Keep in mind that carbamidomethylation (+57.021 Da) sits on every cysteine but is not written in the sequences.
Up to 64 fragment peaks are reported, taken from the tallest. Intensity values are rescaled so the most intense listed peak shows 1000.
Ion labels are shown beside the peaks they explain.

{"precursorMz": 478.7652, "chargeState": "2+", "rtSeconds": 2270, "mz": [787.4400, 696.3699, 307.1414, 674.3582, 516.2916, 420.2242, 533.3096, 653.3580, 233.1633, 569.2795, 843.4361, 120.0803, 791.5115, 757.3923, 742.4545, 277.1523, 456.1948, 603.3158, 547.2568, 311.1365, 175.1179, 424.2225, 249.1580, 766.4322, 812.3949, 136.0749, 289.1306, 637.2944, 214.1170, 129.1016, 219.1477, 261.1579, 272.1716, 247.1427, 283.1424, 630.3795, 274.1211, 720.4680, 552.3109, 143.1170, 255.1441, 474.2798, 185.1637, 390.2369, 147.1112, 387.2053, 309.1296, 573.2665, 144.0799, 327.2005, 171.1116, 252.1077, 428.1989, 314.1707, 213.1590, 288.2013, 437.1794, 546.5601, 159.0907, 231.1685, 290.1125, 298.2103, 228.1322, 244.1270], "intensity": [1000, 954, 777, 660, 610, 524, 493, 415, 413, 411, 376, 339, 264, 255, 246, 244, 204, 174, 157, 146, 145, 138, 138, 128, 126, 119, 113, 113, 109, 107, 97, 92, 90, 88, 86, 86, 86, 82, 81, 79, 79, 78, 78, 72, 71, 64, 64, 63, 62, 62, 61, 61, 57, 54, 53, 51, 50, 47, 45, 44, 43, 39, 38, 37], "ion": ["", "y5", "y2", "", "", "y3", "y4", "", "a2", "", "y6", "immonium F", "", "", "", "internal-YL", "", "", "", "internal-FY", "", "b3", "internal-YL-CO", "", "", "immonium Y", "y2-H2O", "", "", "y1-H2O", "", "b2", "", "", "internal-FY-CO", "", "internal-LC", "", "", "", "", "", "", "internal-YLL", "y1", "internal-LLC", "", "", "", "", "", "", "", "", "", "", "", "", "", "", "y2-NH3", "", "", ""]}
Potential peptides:
1) LFYLLCK (prob. 99%)
Molecular formula: C47H73N9O10S
Precursor error: -4.5 ppm
Explained intensity: 44%
Bonds covered: 6 of 6
Protein match: ACT domain-containing protein (PPAR00522_LOCUS12570, A0A7S0V0Y4)
Protein positions: 223-229

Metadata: The analysed material came from Polytomella sp. SAG 198.80. Peptides were produced with trypsin as the protease. Instrument = Q Exactive HF.